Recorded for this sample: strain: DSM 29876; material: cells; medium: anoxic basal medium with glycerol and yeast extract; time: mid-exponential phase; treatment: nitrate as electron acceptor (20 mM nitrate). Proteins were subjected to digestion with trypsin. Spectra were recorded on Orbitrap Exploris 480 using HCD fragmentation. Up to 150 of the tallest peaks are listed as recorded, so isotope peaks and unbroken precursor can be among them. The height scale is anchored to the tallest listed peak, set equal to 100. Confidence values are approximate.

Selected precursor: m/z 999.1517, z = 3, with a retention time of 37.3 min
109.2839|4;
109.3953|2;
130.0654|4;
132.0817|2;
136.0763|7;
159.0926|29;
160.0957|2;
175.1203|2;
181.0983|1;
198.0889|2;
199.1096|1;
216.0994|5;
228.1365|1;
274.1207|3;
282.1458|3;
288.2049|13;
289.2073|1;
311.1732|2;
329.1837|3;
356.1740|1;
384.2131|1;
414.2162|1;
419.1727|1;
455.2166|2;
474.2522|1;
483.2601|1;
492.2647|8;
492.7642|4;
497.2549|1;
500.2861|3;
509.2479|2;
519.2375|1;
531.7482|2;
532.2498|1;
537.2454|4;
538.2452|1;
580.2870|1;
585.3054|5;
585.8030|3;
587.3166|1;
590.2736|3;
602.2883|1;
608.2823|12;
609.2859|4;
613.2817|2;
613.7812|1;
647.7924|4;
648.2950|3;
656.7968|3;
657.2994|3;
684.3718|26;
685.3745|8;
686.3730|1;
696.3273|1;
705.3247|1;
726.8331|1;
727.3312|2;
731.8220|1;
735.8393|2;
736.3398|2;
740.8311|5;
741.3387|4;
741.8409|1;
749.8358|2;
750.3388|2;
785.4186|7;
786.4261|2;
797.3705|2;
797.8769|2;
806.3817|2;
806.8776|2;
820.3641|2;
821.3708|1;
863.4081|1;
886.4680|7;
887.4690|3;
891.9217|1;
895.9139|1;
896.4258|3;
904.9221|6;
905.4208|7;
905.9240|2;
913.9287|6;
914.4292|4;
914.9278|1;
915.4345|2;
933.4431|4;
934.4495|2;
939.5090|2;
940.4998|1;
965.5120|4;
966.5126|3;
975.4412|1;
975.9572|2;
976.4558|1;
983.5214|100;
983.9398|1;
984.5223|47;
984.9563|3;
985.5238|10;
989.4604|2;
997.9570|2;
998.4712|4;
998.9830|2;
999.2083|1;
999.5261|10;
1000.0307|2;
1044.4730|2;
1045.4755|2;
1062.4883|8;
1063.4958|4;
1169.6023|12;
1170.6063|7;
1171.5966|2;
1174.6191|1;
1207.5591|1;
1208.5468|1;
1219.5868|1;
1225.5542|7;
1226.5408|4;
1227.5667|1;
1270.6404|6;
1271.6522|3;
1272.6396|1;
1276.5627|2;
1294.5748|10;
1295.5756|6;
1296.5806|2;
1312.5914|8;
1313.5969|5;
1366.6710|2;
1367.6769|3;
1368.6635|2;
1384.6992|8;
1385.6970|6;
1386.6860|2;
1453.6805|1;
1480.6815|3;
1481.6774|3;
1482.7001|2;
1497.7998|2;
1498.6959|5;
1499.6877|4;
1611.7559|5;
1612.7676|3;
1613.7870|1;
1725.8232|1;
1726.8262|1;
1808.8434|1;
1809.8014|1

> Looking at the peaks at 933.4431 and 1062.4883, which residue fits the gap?
The gap amounts to 129.0452; the matching residue is glutamate (E) at residue mass 129.0426.

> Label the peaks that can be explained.
175.1203 y1, 288.2049 y2, 500.2861 y4, 587.3166 y5, 684.3718 y6, 785.4186 y7, 886.4680 y8, 983.5214 y9, 492.2647 y9 2+, 1169.6023 y10, 585.3054 y10 2+, 1270.6404 y11, 1384.6992 y12, 537.2454 b5, 608.2823 b6, 820.3641 b8, 933.4431 b9, 1062.4883 b10, 531.7482 b10 2+, 1225.5542 b11, 613.2817 b11 2+, 1312.5914 b12, 656.7968 b12 2+, 749.8358 b13 2+, 1611.7559 b14, 806.3817 b14 2+, 863.4081 b15 2+, 913.9287 b16 2+, 483.2601 y4-NH3, 965.5120 y9-H2O, 1367.6769 y12-NH3, 519.2375 b5-H2O, 590.2736 b6-H2O, 1044.4730 b10-H2O, 1294.5748 b12-H2O, 647.7924 b12-H2O 2+, 740.8311 b13-H2O 2+, 797.3705 b14-H2O 2+, 1808.8434 b16-H2O, 904.9221 b16-H2O 2+, 905.4208 b16-NH3 2+, 509.2479 a5, 580.2870 a6, 181.0983 int. PT-H2O, 198.0889 int. NT-H2O, 199.1096 int. PT, 216.0994 int. NT, 228.1365 int. LN, 274.1207 int. SW, 282.1458 int. PSP, 311.1732 int. LNT-H2O, 329.1837 int. LNT, 414.2162 int. WLN, 455.2166 int. PDLE, 136.0763 imm. Y, 159.0926 imm. W, 160.0957 imm. W isotope, 289.2073 y2 isotope, 492.7642 y9 2+ isotope, 532.2498 b10 2+ isotope, 538.2452 b5 isotope, 585.8030 y10 2+ isotope, 609.2859 b6 isotope, 613.7812 b11 2+ isotope, 648.2950 b12-H2O 2+ isotope, 657.2994 b12 2+ isotope, 685.3745 y6 isotope, 686.3730 y6 2nd isotope, 741.3387 b13-H2O 2+ isotope, 741.8409 b13-H2O 2+ 2nd isotope, 750.3388 b13 2+ isotope, 786.4261 y7 isotope, 797.8769 b14-H2O 2+ isotope, 806.8776 b14 2+ isotope, 821.3708 b8 isotope, 887.4690 y8 isotope, 905.9240 b16-NH3 2+ isotope, 914.4292 b16 2+ isotope, 914.9278 b16 2+ 2nd isotope, 915.4345 b16 2+ 3rd isotope, 934.4495 b9 isotope, 966.5126 y9-H2O isotope, 984.5223 y9 isotope, 985.5238 y9 2nd isotope, 1045.4755 b10-H2O isotope, 1063.4958 b10 isotope, 1170.6063 y10 isotope, 1271.6522 y11 isotope, 1295.5756 b12-H2O isotope, 1296.5806 b12-H2O 2nd isotope, 1313.5969 b12 isotope, 1385.6970 y12 isotope, 1612.7676 b14 isotope

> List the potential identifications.
EAAQHAPDLEYSWLNTWPTTPSPDLR
Assignment confidence: 99%
Also possible: nothing close

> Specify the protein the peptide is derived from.
Universal stress protein UspA-like protein (DEACI_0472, A0A8S0VVN4), residues 45 to 70.

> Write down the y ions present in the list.
y1, y2, y4, y5, y6, y7, y8, y9, y10, y11 and y12.

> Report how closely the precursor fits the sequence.
The m/z should be 999.1455 in theory, so the error is +6.2 ppm.